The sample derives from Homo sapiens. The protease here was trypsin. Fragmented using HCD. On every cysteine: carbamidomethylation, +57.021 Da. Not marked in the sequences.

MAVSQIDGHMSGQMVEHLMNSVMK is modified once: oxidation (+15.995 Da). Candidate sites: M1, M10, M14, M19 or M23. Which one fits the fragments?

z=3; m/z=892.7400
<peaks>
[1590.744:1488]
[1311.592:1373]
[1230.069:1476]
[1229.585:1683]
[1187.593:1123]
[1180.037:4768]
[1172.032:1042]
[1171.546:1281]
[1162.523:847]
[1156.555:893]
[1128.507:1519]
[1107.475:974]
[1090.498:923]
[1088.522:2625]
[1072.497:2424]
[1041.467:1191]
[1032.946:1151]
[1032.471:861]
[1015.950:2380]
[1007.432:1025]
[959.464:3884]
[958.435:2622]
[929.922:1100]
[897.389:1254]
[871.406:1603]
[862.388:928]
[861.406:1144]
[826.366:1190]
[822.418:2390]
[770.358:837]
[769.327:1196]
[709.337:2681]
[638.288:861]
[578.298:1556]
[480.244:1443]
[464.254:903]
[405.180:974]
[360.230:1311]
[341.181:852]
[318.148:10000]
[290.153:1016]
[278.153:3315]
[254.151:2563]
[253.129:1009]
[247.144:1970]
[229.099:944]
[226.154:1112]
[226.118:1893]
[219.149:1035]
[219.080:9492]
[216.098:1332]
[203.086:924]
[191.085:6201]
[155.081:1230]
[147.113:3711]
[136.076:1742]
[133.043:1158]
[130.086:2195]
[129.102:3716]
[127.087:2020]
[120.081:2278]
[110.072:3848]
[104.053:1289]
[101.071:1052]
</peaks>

Localization to M1 is in line with b2 at 219.080, b3 at 318.148 and y21^2+ at 1180.037; localization to M10 is not. Looking at b2 at 219.080, b3 at 318.148 and y21^2+ at 1180.037, the match is with M1, not with M14. On the basis of b2 at 219.080, b3 at 318.148 and y21^2+ at 1180.037, the site that fits is M1, not M19. The modification is on M1: M[Oxidation]AVSQIDGHMSGQMVEHLMNSVMK.

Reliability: confident, 99%
Annotation: b3 = 318.148, b2 = 219.080, a2 = 191.085, y21^2+ = 1180.037, imm H = 110.072, y1-H2O = 129.102, y1 = 147.113, y2 = 278.153, y6 = 709.337, y9 = 1088.522, y17^2+ = 958.435, b3-CH4SO = 254.151, y19^2+ = 1072.497, y7 = 822.418, y18^2+ = 1015.950, y1-NH3 = 130.086, precursor-CH4SO^3+ = 871.406, y5 = 578.298, y14 = 1590.744, y8^2+ = 480.244, internal SQ = 216.098, imm M = 104.053, b2-CH4SO = 155.081, y10 = 1187.593, y16^2+ = 929.922, imm Q = 101.071, y18-NH3^2+ = 1007.432, a3 = 290.153, b4 = 405.180, y4 = 464.254, b4-CH4SO = 341.181